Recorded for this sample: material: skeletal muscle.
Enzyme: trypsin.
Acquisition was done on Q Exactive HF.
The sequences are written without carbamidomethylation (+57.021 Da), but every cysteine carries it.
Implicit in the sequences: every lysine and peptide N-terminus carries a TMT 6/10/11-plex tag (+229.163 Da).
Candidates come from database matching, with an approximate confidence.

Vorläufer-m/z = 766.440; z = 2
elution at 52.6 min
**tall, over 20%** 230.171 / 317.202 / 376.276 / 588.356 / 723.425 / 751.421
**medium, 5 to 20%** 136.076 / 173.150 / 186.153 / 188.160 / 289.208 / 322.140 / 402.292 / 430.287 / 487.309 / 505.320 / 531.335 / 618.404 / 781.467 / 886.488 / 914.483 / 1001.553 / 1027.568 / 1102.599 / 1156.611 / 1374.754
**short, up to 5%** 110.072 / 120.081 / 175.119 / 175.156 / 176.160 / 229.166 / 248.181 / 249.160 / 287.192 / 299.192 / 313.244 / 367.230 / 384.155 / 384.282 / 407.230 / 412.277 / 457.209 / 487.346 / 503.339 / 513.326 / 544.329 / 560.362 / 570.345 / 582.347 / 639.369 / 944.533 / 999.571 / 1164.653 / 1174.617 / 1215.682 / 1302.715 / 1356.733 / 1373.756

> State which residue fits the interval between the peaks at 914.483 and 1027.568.
Peak-to-peak difference 113.085; matches leucine or isoleucine (L/I), residue mass 113.084.

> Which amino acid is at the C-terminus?
K = lysine.

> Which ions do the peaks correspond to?
376.276 (y1 +K); 505.320 (y2 +E); 618.404 (y3 +L); 781.467 (y4 +Y); 944.533 (y5 +Y); 1001.553 (y6 +G); 1102.599 (y7 +T); 1215.682 (y8 +I); 317.202 (b1 +S); 430.287 (b2 +I); 531.335 (b3 +T); 588.356 (b4 +G); 751.421 (b5 +Y); 914.483 (b6 +Y); 1027.568 (b7 +L); 1156.611 (b8 +E); 487.309 (y2-H2O); 412.277 (b2-H2O); 513.326 (b3-H2O); 570.345 (b4-H2O); 289.208 (a1); 402.292 (a2); 503.339 (a3); 560.362 (a4); 723.425 (a5); 886.488 (a6); 999.571 (a7); 322.140 (int(TGY)); 384.155 (int(GYY)); 136.076 (immonium Y); 230.171 (tag ion)

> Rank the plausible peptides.
SITGYYLEK, probable, 90%